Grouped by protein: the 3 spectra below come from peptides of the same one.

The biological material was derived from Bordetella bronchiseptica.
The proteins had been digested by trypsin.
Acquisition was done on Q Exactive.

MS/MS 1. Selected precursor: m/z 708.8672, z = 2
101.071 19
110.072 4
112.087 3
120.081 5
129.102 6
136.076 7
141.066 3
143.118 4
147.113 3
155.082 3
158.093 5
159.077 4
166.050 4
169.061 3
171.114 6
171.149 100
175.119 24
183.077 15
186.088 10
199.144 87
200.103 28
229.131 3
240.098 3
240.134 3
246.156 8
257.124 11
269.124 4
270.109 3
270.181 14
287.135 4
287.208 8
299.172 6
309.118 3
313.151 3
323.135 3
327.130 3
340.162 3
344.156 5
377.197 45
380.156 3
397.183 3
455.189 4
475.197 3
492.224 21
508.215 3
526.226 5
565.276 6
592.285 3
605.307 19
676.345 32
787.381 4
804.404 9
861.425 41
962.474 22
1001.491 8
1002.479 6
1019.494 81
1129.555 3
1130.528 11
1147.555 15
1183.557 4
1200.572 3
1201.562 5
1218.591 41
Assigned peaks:
| m/z | ion |
|---|---|
| 101.07 | immonium Q |
| 112.09 | immonium R-NH3 |
| 141.07 | int GT-H2O |
| 143.12 | int VA-CO |
| 158.09 | y1-NH3 |
| 159.08 | int GT |
| 171.11 | int VA |
| 171.15 | a2 |
| 175.12 | y1 |
| 186.09 | int QG |
| 199.14 | b2 |
| 200.10 | int AQ |
| 229.13 | y2-NH3 |
| 246.16 | y2 |
| 257.12 | int AQG |
| 269.12 | int QGT-H2O |
| 270.18 | b3 |
| 287.14 | int QGT |
| 299.17 | int VAQ |
| 344.16 | int QGTG |
| 377.20 | y3 |
| 475.20 | y4-NH3 |
| 492.22 | y4 |
| 565.28 | y11-H2O^2 |
| 605.31 | y5 |
| 676.35 | y6 |
| 787.38 | y7-NH3 |
| 804.40 | y7 |
| 861.43 | y8 |
| 962.47 | y9 |
| 1001.49 | y10-H2O |
| 1019.49 | y10 |
| 1130.53 | y11-NH3 |
| 1147.56 | y11 |
| 1200.57 | y12-H2O |
| 1201.56 | y12-NH3 |
| 1218.59 | y12 |
Possible sequences:
- VVAQGTGQALDMAR | very high

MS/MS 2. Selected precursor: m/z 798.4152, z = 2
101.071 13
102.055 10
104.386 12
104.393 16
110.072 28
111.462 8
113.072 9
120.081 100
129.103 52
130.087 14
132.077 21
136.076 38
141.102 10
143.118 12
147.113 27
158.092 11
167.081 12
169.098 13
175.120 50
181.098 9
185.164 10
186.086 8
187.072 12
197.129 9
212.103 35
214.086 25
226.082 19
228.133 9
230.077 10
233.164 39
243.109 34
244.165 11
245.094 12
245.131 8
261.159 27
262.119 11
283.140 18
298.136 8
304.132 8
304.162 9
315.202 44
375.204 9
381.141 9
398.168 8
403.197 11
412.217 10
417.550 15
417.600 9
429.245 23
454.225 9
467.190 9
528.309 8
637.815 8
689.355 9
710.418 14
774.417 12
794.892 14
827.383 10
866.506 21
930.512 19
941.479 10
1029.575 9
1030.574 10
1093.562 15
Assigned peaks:
| m/z | ion |
|---|---|
| 101.07 | immonium Q |
| 120.08 | immonium F |
| 129.10 | y1-H2O |
| 130.09 | y1-NH3 |
| 136.08 | immonium Y |
| 147.11 | y1 |
| 233.16 | a2 |
| 261.16 | b2 |
| 283.14 | int NPA |
| 304.13 | int GVM(+15.99) |
| 315.20 | y3 |
| 375.20 | b3 |
| 412.22 | y4-NH3 |
| 429.25 | y4 |
| 528.31 | y5 |
| 710.42 | y7-CH4SO |
| 774.42 | y7 |
| 866.51 | y9-CH4SO |
| 930.51 | y9 |
| 1029.58 | y10-CH4SO |
| 1030.57 | y10-CH4SO 13C |
| 1093.56 | y10 |
Possible sequences:
- LFNQYGVM(+15.99)VVNPAK | very high

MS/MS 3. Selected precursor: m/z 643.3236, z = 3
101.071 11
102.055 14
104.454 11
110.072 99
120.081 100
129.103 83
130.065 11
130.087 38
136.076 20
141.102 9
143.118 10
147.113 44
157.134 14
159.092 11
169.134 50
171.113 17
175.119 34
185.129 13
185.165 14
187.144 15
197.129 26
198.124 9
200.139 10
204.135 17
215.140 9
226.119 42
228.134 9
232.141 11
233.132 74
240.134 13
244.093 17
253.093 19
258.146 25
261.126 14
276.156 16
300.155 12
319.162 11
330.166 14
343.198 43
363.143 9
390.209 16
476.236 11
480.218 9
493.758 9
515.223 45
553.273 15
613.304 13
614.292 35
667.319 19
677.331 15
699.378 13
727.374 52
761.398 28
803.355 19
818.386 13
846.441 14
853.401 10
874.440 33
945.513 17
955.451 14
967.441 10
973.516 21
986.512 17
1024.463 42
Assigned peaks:
| m/z | ion |
|---|---|
| 101.07 | immonium Q |
| 102.06 | immonium E |
| 110.07 | immonium H |
| 120.08 | immonium F |
| 129.10 | y1-H2O |
| 130.09 | y1-NH3 |
| 147.11 | y1 |
| 244.09 | int GDA |
| 258.15 | y2-H2O |
| 276.16 | y2 |
| 300.16 | int VAE |
| 476.24 | y4 |
| 480.22 | int VHDQ |
| 515.22 | b5 |
| 613.30 | b11^2 |
| 614.29 | b6 |
| 677.33 | b12^2 |
| 699.38 | a7 |
| 727.37 | b7 |
| 818.39 | y7 |
| 874.44 | b8 |
| 945.51 | a9 |
| 955.45 | y8 |
| 973.52 | b9 |
Possible sequences:
- RGDADVLFVHDQVAEEK | very high
Likely also present: M(+15.99)IGNWNYGTGR/2 at m/z 642.79, with y1 175.12, y2 232.14, b2 261.13, y4 390.21, y5 553.27, y6 667.32, y7 853.40, y8 967.44, y9 1024.46

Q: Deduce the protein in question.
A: Tungstate ABC transporter, tungstate-binding protein (tupA, A0ABR4RC06).

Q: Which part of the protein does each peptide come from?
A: VVAQGTGQALDMAR (62-75), RGDADVLFVHDQVAEEK (76-92), LFNQYGVMVVNPAK (217-230).

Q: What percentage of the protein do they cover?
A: Residues covered: 45; residues in the protein: 272; coverage: 17%.